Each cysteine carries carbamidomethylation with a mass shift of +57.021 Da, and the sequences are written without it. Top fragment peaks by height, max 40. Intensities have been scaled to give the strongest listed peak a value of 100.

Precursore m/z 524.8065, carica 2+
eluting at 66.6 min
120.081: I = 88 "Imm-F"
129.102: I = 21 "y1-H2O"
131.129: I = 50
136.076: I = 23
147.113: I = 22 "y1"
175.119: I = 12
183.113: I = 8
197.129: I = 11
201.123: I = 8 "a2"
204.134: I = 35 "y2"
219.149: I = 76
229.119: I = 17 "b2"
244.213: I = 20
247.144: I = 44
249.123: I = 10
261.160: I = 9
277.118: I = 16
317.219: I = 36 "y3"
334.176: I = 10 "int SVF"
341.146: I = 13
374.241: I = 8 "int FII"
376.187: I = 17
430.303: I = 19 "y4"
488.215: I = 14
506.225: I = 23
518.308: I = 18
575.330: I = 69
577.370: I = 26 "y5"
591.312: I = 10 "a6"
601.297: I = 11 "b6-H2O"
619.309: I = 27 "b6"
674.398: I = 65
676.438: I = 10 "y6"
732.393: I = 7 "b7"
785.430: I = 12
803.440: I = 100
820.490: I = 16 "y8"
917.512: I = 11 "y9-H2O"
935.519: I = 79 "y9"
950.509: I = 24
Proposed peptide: LN[+0.9840]GSVFIIGK (99%)
Formula: C49H81N11O14; Calculated mass: 1047.5964 Da; Intensity explained: 42%; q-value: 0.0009; Protein: 40S ribosomal protein S7 (EHI_140540, B1N3K9); Location: 86-95

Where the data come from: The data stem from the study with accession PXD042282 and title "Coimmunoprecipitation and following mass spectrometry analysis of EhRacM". Biological source: Entamoeba histolytica HM-1:IMSS. Experimental condition: strain: HM-1:IMSS; material: trophozoites; genotype: HA-EhRacM overexpression; treatment: DSP crosslinking; medium: BIS medium; extract: anti-HA co-immunoprecipitation eluate. Enzyme: trypsin. The mass spectrometer used for acquisition was Orbitrap Fusion Lumos.